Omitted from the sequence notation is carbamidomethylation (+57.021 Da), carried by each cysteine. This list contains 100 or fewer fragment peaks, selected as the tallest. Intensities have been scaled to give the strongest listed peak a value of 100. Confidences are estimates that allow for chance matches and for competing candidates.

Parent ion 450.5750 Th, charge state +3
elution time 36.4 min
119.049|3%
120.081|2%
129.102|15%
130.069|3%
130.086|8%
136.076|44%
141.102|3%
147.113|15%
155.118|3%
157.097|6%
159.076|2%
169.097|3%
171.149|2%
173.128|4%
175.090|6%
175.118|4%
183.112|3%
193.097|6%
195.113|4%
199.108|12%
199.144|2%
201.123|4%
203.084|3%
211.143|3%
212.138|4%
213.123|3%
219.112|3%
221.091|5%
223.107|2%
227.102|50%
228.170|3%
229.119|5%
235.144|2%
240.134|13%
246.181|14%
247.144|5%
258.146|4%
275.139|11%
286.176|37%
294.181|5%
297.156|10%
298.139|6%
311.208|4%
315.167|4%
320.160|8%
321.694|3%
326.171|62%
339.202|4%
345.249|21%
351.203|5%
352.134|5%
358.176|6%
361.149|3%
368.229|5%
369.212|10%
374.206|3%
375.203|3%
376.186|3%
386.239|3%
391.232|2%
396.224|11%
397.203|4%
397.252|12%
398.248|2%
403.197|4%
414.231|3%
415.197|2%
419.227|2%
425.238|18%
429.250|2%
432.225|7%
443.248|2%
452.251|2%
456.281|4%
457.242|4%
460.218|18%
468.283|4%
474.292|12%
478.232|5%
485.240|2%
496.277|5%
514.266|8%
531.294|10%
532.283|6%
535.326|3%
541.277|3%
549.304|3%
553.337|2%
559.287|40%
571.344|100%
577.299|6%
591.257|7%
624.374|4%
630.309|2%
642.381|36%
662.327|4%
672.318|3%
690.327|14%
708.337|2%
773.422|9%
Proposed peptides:
1. VGTVGYMAPEVVK - secure
Mods: none | Formula: C61H100N14O18S | Precursor error: -2.1 ppm | Organism: Homo sapiens
Peak identities: 571.344 -> y5; 326.171 -> internal PEV; 227.102 -> internal PE; 136.076 -> immonium Y; 559.287 -> b6-H2O; 286.176 -> y5++; 642.381 -> y6; 345.249 -> y3; 425.238 -> internal PEVV; 147.113 -> y1; 129.102 -> a2; 690.327 -> b7-H2O; 246.181 -> y2; 240.134 -> b3-H2O; 474.292 -> y4; 199.108 -> internal PE-CO; 396.224 -> b5-H2O; 773.422 -> y7; 130.086 -> y1-NH3; 320.160 -> internal VGY; 577.299 -> b6; 193.097 -> internal GY-CO; 157.097 -> b2; 175.090 -> internal MA-CO; 298.139 -> internal APE; 221.091 -> internal GY; 229.119 -> internal EV; 352.134 -> internal GYM; 315.167 -> internal GTVG; 201.123 -> internal TV; 339.202 -> b4-H2O; 173.128 -> y3++; 258.146 -> b3; 456.281 -> y4-H2O; 624.374 -> y6-H2O; 414.231 -> b5; 183.112 -> internal TV-H2O; 203.084 -> internal MA; 228.170 -> y2-H2O; 549.304 -> a6; 321.694 -> y6++; 169.097 -> internal AP; 141.102 -> internal AP-CO; 386.239 -> a5; 171.149 -> internal VV-CO; 708.337 -> b7; 159.076 -> internal GT; 553.337 -> y5-H2O; 199.144 -> internal VV

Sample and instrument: Source organism: Homo sapiens. The proteins were cleaved with trypsin. The experiment used HCD for fragmentation.